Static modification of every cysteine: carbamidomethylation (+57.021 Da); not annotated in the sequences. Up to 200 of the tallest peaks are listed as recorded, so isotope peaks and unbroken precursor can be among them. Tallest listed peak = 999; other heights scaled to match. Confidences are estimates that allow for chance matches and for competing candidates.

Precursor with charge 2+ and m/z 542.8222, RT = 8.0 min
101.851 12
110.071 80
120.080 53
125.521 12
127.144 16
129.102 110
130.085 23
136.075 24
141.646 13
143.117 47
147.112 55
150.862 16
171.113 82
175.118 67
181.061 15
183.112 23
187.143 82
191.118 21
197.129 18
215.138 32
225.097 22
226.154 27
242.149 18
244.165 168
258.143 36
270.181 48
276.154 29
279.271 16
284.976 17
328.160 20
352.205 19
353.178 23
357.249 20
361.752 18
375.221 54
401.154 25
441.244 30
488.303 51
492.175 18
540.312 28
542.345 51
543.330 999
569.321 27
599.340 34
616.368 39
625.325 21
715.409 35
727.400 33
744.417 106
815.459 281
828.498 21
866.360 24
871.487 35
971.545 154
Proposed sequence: LGVAQQLVEK
Certainty: 0.99
Mods: none; Elemental formula: C48H85N13O15; Intensity explained: 37%; Order not shown by the fragments: none
Identified fragments: y7 at 815.459, y9 at 971.545, y1-H2O at 129.102, y6 at 744.417, b2 at 171.113, y1 at 147.112, y3 at 375.221, y4 at 488.303, b3 at 270.181, a2 at 143.117, y5 at 616.368, y2-H2O at 258.143, y5-NH3 at 599.340, y6-NH3 at 727.400, AQQL internal at 441.244, y2 at 276.154, y1-NH3 at 130.085, AQQ internal at 328.160, QL internal at 242.149

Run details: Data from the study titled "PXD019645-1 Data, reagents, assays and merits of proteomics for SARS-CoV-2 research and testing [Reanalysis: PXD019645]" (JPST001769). Peptides were generated by digestion with trypsin. What were the spectra measured on? Orbitrap Fusion Lumos.